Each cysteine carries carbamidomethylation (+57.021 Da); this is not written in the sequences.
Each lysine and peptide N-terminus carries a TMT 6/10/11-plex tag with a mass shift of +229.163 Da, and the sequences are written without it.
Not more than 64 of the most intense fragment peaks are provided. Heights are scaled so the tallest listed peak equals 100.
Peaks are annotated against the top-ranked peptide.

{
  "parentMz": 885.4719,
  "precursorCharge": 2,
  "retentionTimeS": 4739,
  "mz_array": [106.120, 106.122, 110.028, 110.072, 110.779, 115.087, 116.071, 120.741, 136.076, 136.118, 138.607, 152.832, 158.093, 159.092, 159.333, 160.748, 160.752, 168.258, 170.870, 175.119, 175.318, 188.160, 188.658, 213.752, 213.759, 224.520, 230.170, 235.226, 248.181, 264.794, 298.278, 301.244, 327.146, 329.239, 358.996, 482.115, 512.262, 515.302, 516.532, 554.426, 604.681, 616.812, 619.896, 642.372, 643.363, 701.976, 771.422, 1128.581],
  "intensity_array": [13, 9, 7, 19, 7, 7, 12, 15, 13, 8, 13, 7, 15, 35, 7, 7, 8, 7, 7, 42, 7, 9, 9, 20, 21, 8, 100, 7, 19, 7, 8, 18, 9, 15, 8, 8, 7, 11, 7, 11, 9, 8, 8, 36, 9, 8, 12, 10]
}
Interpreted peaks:
y1 175.119
y5 642.372
b1 329.239
b3 515.302
b4 643.363
b5 771.422
b8 1128.581
y1-NH3 158.093
y4-NH3 512.262
a1 301.244
Imm-W 159.092
intact tag 230.170
Top candidate: VEGQQLEDLPAWR
How sure: near certain
Close rivals: nothing close
PTMs: only the fixed ones
Elemental formula: C76[13C]4H125N20[15N]O24
Calculated monoisotopic mass: 1768.9311 Da
Error: -1.0 ppm
Cleavages seen: 6 of 12
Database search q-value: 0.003
Protein match: Protein ecdysoneless (ecd, Q9W032)
Protein positions: 342-354

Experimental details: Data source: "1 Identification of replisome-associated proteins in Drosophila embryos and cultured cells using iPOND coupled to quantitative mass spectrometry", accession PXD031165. Organism(s): Drosophila melanogaster. Sample details: material: whole embryos; time: 3-5 h after egg laying (post-MZT); extract: iPOND streptavidin pull-down of EdU-labelled nascent chromatin; multiplexed conditions: EdU pulse and thymidine chase replicates. The digesting enzyme was trypsin. Fragmentation type: HCD.